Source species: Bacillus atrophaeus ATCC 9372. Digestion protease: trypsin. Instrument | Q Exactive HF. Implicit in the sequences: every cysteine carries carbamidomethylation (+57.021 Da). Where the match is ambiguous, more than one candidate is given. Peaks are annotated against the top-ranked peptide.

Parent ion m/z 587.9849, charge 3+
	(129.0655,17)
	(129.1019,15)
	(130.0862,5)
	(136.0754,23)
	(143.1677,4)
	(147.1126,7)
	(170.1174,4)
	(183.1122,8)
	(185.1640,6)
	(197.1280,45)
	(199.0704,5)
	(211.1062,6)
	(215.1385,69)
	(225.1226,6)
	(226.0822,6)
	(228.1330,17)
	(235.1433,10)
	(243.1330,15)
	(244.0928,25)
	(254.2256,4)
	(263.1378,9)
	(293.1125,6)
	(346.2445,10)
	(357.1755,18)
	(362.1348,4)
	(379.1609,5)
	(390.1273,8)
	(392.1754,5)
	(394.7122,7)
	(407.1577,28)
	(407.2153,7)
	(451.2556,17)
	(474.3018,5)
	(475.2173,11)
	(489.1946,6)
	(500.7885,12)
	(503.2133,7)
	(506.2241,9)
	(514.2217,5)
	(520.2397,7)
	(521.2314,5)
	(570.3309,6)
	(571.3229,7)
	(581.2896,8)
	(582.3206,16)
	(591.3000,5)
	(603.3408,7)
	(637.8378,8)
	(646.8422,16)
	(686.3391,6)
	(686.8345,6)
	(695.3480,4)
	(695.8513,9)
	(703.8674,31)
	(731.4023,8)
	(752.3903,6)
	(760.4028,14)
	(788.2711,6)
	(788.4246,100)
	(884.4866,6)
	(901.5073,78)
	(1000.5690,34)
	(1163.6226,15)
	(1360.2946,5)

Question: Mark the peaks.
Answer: 147.1126 is y1, 346.2445 is y3, 474.3018 is y4, 603.3408 is y5, 731.4023 is y6, 788.4246 is y7, 394.7122 is y7^2, 901.5073 is y8, 451.2556 is y8^2, 1000.5690 is y9, 500.7885 is y9^2, 1163.6226 is y10, 582.3206 is y10^2, 646.8422 is y11^2, 703.8674 is y12^2, 760.4028 is y13^2, 243.1330 is b2, 129.1019 is y1-H2O, 130.0862 is y1-NH3, 884.4866 is y8-NH3, 637.8378 is y11-H2O^2, 695.3480 is y12-NH3^2, 225.1226 is b2-H2O, 581.2896 is b5-H2O, 215.1385 is a2, 226.0822 is NE-H2O internal, 228.1330 is LN internal, 235.1433 is YV-CO internal, 244.0928 is NE internal, 263.1378 is YV internal, 293.1125 is EY internal, 357.1755 is LNE internal, 506.2241 is NEYV internal, 520.2397 is LNEY internal, 136.0754 is immonium Y

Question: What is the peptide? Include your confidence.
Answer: {"EILNEYVIGQEQAKK": 0.99}

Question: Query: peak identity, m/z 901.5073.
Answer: m/z 901.5073: y8, the last 8 residues (IGQEQAKK), charge 1+.